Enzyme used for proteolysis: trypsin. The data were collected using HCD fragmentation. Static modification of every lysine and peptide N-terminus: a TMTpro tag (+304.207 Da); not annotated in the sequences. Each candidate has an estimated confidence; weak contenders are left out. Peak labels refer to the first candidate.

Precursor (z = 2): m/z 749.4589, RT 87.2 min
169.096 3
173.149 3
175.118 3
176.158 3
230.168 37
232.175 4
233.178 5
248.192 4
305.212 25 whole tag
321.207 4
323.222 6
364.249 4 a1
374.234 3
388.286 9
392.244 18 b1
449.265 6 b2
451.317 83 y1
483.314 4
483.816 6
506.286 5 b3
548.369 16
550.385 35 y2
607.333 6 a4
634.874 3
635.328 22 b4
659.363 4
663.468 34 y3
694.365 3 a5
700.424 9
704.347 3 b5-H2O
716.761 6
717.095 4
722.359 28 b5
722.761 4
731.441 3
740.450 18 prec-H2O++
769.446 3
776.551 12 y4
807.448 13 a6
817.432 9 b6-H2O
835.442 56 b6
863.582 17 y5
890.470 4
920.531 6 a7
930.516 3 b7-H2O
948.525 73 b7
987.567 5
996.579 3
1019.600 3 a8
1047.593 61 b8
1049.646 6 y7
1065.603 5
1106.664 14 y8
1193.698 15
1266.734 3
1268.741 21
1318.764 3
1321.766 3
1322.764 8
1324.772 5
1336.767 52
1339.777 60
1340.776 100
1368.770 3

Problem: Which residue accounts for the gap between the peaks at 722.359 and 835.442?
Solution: Gap of 113.083 observed, consistent with residue mass 113.084 for leucine or isoleucine (L/I).

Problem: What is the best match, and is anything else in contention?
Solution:
1) SGGESLLVK (99%)

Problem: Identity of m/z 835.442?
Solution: The m/z 835.442 peak is b6, meaning the first 6 residues (SGGESL), charge 1+.

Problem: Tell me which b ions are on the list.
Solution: b1, b2, b3, b4, b5, b6, b7 and b8.

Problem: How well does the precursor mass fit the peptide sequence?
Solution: Calc. m/z 749.4602, error -1.8 ppm.